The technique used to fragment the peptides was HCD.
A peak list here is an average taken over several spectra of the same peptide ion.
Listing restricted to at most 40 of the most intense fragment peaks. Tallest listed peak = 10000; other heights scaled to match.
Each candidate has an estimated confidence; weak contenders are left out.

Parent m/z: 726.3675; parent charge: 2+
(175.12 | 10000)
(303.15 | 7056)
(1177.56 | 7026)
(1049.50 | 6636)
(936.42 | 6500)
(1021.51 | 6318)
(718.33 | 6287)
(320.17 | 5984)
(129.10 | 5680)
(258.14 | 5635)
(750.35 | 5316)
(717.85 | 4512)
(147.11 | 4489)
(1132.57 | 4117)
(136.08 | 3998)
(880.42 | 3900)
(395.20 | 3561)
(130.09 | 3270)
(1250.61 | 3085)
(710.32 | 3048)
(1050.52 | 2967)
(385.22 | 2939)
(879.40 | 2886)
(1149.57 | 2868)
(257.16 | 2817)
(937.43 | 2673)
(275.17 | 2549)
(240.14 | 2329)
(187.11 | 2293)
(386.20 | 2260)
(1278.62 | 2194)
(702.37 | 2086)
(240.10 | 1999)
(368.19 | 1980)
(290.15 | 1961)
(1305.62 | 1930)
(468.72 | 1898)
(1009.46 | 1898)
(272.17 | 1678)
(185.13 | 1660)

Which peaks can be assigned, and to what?
147.11,y1 +K
275.17,y2 +Q
702.37,y6
1132.57,y10
320.17,b2 +YR
750.35,b6
879.40,b7 +E
936.42,b8 +G
468.72,b8^2
1049.50,b9 +I
1177.56,b10 +Q
1305.62,b11 +Q
129.10,y1-H2O
130.09,y1-NH3
257.16,y2-H2O
258.14,y2-NH3
385.22,y3-H2O
386.20,y3-NH3
303.15,b2-NH3
1021.51,a9
1149.57,a10
717.85,precursor-NH3^2
136.08,imm Y
937.43,b8 iso1
1050.52,b9 iso1

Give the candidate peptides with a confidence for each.
YRPAFDEGIQQK, probability 99%

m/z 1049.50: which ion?
The peak at m/z 1049.50 is b9: the first 9 residues (YRPAFDEGI), charge 1+.

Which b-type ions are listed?
b2, b6, b7, b8, b9, b10 and b11.

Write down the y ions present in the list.
y1, y2, y6 and y10.